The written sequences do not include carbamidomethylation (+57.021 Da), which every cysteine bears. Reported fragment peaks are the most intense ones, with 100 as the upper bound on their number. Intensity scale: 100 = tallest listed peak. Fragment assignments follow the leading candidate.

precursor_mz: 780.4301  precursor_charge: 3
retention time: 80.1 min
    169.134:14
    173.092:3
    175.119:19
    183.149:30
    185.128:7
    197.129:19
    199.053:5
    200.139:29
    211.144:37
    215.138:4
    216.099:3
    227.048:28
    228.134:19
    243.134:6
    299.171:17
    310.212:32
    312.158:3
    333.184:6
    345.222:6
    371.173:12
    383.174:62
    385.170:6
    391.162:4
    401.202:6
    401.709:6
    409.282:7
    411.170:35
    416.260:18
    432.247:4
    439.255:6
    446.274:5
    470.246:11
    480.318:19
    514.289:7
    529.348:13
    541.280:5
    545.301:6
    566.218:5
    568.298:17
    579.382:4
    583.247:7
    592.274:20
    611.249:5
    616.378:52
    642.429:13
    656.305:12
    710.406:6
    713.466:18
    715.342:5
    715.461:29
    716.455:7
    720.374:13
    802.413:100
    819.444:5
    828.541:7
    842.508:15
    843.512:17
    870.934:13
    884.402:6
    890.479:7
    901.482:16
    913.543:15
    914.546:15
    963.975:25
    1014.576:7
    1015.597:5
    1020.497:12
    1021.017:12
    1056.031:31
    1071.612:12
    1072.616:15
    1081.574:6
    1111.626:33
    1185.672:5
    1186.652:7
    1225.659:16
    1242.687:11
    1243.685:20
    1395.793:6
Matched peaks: y4 (432.247), y5 +C (592.274), y7 +PI (802.413), y7 2+ (401.709), y8 +V (901.482), y9 +L (1014.576), y10 +P (1111.626), b2 +LA (185.128), b4 +SE (401.202), b5 +I (514.289), b7 +PV (710.406), b10 +LEE (1081.574)
Peptide call: LASEIPVLEEFPLVPICVADK
Match probability: 0.90
Molecular formula: C108H175N23O32S
Mass error: +8.1 ppm
Share of listed intensity explained: 19%
Backbone bonds with an ion: 11 of 20
Residues whose order the peaks leave open: L1-A2, S3-E4, P6-V7, L8-E10, P15-I16, V18-K21

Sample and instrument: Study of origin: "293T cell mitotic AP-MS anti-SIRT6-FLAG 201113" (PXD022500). This one is from Homo sapiens. enzyme=trypsin. Fragmentation was carried out by HCD, with Q Exactive HF as the instrument.